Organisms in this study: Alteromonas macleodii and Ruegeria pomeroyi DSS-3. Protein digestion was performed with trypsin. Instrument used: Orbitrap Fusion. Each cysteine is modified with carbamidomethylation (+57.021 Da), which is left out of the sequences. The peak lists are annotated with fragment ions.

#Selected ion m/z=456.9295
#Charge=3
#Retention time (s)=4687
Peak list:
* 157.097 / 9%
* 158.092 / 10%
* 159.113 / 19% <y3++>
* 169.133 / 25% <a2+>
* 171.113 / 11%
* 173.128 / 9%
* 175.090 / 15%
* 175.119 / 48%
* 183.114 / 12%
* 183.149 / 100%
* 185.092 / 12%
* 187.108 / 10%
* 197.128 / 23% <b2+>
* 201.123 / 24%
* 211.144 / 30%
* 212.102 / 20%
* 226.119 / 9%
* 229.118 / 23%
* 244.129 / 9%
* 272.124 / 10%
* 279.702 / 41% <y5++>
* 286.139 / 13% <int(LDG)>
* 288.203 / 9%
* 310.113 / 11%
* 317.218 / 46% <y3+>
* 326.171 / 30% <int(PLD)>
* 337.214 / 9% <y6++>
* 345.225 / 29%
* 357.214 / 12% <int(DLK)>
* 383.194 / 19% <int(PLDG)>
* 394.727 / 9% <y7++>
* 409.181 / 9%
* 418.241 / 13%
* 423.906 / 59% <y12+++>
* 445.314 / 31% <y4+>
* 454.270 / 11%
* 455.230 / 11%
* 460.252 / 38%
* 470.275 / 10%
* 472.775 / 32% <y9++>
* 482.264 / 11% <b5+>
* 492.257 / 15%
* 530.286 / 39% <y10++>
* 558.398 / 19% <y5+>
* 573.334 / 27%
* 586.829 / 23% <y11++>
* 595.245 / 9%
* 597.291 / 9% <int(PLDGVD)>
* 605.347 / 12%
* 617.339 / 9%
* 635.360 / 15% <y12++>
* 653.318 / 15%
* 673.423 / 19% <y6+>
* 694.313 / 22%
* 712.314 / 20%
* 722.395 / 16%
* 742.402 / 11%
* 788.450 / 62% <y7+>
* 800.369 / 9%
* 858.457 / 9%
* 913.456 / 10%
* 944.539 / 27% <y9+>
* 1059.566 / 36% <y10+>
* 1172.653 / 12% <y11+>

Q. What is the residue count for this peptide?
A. Its length is 13 residues.

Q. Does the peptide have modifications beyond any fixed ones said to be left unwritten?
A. Nope.

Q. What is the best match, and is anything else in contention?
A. VPLDGVDDLKGIK
Conf.: very strong
Close rivals: none close
Likely interfering peptide: VDGHVDAVLDAVR (3+), giving y1+ (175.119) | b3+ (272.124) | y3+ (345.225) | b4+ (409.181) | y4+ (460.252) | y5+ (573.334) | b7+ (694.313)